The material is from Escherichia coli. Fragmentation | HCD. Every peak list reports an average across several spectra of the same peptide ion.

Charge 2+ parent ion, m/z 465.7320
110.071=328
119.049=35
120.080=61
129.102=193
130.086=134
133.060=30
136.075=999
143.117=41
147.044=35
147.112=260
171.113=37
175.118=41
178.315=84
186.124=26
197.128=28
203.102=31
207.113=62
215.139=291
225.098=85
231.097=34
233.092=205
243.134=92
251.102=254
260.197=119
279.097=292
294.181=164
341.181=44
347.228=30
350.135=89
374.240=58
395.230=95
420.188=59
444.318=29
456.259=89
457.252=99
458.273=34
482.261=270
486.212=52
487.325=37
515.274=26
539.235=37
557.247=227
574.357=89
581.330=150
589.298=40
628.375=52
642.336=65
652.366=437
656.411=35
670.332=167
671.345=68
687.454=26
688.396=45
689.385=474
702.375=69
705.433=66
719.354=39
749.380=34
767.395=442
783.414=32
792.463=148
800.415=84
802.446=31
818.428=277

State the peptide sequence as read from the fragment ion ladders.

A neutral mass of 929.449 Da follows from the precursor at m/z 465.7320 with charge 2+.

y ladder, starting at 19.018 for water plus a proton, read from the C-terminus:
y1 147.112: +128.094 = K
y2 294.181: +147.069 = F
y3 395.230: +101.049 = T
y4 482.261: +87.031 = S
y5 581.330: +99.069 = V
y6 652.366: +71.036 = A
y7 767.395: +115.029 = D
Taking the last y ion from MH+ leaves 163.06 = Y

b ladder, read from the N-terminal end, beginning with a proton (1.007):
b2 279.097: +278.090 = a gap consistent with D + Y, or F + M, or M + M(+15.99)
b3 350.135: +71.038 = A

The matched peptide reads YDAVSTFK and has a calculated mass of 929.449 Da.

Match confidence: confident, 99%
Peak labels: 147.112 is y1; 294.181 is y2; 395.230 is y3; 482.261 is y4; 581.330 is y5; 652.366 is y6; 767.395 is y7; 279.097 is b2; 350.135 is b3; 129.102 is y1-H2O; 130.086 is y1-NH3; 749.380 is y7-H2O; 251.102 is a2; 143.117 is int AV-CO; 171.113 is int AV; 120.080 is imm(F); 136.075 is imm(Y)